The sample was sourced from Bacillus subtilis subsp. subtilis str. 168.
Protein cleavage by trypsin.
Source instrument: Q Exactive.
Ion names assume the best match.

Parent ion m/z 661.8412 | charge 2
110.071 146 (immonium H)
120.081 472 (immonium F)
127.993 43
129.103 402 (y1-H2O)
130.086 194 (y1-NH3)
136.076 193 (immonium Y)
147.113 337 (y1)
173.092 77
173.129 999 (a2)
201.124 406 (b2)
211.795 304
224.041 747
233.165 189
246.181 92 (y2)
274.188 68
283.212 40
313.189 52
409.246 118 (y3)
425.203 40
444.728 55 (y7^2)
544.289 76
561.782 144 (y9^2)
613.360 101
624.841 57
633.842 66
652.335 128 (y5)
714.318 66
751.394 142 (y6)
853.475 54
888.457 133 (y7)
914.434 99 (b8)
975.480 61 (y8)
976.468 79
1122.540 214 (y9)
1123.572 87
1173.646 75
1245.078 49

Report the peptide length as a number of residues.
It has 11 residues.

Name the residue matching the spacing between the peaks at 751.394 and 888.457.
Spacing 137.063 -> histidine (H), residue mass 137.059.

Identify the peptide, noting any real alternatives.
TVFSHVNEYVK [99%]

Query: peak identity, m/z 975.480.
It is y8 at m/z 975.480: the last 8 residues (SHVNEYVK), charge 1+.

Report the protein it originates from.
Type II restriction enzyme BsuMI component YdjA (ydjA, O34303), residues 280 to 290.

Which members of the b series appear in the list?
b2 and b8.

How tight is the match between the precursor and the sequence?
Compared with the calculated m/z (661.8406), the error amounts to +0.9 ppm.